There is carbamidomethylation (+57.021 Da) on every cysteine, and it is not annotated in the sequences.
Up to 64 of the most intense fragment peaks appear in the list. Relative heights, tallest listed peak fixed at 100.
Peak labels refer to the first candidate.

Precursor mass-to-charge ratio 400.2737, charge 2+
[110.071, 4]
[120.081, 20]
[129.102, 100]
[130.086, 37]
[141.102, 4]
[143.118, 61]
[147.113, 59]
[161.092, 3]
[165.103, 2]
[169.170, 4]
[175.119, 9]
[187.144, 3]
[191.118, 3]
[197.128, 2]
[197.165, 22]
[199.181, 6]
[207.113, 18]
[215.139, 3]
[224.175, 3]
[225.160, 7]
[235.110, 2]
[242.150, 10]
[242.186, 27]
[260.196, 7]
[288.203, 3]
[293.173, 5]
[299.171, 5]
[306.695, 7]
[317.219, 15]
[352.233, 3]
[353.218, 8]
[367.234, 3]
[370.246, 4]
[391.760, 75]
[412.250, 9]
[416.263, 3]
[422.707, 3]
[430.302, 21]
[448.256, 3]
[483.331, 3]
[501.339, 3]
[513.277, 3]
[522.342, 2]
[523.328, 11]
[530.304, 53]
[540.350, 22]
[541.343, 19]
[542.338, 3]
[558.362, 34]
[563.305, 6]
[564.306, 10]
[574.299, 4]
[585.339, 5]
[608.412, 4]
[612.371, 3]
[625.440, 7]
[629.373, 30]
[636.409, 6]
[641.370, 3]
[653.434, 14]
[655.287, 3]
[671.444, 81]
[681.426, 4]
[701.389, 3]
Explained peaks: 147.113: y1 | 260.196: y2 | 317.219: y3 | 430.302: y4 | 558.362: y5 | 671.444: y6 | 242.186: b2 | 370.246: b3 | 483.331: b4 | 540.350: b5 | 653.434: b6 | 129.102: y1-H2O | 130.086: y1-NH3 | 224.175: b2-H2O | 225.160: b2-NH3 | 352.233: b3-H2O | 353.218: b3-NH3 | 522.342: b5-H2O | 523.328: b5-NH3 | 636.409: b6-NH3 | 625.440: a6 | 391.760: precursor-NH3²⁺ | 242.150: int LQ | 299.171: int QIG
Peptide: KLQIGIK (prob. 99%)
Formula: C37H70N10O9
Calculated monoisotopic mass: 798.5327 Da
Precursor mass error: +0.2 ppm
Intensity explained: 61%
Bonds covered: 6 of 6
Order taken from the database: none

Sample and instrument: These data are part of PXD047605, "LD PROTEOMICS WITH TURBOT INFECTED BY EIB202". Sample organism: Scophthalmus maximus. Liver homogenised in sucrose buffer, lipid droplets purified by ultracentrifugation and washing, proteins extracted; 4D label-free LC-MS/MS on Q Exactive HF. Sample conditions: material: liver lipid droplets; time: 48 hours post-injection; treatment: PBS injection (control). Digest: trypsin. The instrument was Q Exactive HF, and the fragmentation method was HCD.